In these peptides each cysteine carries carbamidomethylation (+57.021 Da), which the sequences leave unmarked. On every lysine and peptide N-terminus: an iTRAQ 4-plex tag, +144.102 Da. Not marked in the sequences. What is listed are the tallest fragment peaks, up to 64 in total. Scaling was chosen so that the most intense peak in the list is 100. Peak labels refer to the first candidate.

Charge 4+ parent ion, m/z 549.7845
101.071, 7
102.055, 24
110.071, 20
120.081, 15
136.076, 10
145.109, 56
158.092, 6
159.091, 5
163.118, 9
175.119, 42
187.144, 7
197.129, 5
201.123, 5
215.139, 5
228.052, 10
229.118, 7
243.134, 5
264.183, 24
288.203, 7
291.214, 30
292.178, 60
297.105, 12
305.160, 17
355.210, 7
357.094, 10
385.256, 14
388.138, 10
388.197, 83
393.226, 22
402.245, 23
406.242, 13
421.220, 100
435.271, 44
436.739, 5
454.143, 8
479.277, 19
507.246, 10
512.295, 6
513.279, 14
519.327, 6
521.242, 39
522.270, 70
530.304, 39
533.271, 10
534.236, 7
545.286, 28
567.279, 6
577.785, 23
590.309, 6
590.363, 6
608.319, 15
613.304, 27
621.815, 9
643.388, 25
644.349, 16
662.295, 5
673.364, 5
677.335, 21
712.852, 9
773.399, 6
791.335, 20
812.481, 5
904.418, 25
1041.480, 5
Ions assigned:
m/z 175.119: y1
m/z 288.203: y2
m/z 402.245: y3
m/z 530.304: y4
m/z 643.388: y5
m/z 534.236: b3
m/z 662.295: b4
m/z 791.335: b5
m/z 904.418: b6
m/z 1041.480: b7
m/z 521.242: b7++
m/z 577.785: b8++
m/z 613.304: b9++
m/z 677.335: b10++
m/z 712.852: b11++
m/z 158.092: y1-NH3
m/z 512.295: y4-H2O
m/z 513.279: y4-NH3
m/z 545.286: prec-H2O++++
m/z 435.271: internal-LHLA
m/z 101.071: imm(Q)
m/z 102.055: imm(E)
m/z 110.071: imm(H)
m/z 145.109: cleaved tag
Best match: EMEQELHLAQAEIQNLR
Conf.: 99%
Modifications: only the fixed ones | Error: -1.7 ppm | Backbone bonds with an ion: 14 of 16 | Protein match: Coiled-coil domain-containing protein 136 (Ccdc136, Q3TVA9) | Species: Mus musculus | Neutral mass: 2195.109 Da

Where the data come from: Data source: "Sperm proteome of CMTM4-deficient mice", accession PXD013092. Biological source: Mus musculus. Recorded for this sample: material: sperm; itraq mix: Cmtm4 knockout and wild type. Digested with trypsin. Source instrument: Q Exactive.